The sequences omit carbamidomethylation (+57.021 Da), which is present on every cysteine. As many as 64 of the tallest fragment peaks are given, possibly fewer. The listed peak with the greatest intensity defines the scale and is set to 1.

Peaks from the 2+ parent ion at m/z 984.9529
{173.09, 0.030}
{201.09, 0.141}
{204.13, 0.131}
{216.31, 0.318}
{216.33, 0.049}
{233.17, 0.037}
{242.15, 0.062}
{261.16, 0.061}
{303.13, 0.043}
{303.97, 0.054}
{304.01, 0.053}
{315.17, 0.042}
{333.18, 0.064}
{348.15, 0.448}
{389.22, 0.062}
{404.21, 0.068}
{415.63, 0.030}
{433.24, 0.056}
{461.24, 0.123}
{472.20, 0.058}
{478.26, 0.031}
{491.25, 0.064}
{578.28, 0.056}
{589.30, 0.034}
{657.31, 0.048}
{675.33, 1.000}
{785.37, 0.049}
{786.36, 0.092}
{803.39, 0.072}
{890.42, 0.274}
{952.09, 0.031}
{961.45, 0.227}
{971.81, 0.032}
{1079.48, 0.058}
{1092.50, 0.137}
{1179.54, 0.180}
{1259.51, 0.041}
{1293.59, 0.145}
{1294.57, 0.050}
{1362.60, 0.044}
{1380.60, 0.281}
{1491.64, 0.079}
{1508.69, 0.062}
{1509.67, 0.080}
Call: AEFLQSNSMASQPSSAEGK - 0.99
Modified residues: none; Molecular formula: C81H129N23O32S; Calculated mass: 1967.8895 Da; Explained intensity: 80%; Bonds covered: 15 of 18; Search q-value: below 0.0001; Taxon: Bos taurus; Neutral mass: 1967.891 Da; Order taken from the database: A1-E2, S6-N7, G18-K19
Fragment ions: 675.33 is y7+, 348.15 is b3+, 1380.60 is y14+, 890.42 is y9+, 961.45 is y10+, 1179.54 is y12+, 201.09 is b2+, 1092.50 is y11+, 204.13 is y2+, 461.24 is b4+, 786.36 is y8-NH3+, 1491.64 is y15-NH3+, 803.39 is y8+, 404.21 is y4+, 333.18 is y3+, 491.25 is y5+, 389.22 is internal-FLQ, 242.15 is internal-LQ, 261.16 is internal-FL, 1079.48 is b10+, 472.20 is internal-PSSAE, 578.28 is y6+, 433.24 is a4+, 1294.57 is b12+, 657.31 is y7-H2O+, 1362.60 is y14-H2O+, 315.17 is y3-H2O+, 233.17 is internal-FL-CO, 589.30 is b5+, 173.09 is a2+

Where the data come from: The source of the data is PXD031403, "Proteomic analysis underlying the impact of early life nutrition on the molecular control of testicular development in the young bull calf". Sample from Bos taurus. Sample conditions: material: testes parenchyma. Protein digestion was performed with trypsin. Mass spectrometer Q Exactive, fragmentation HCD.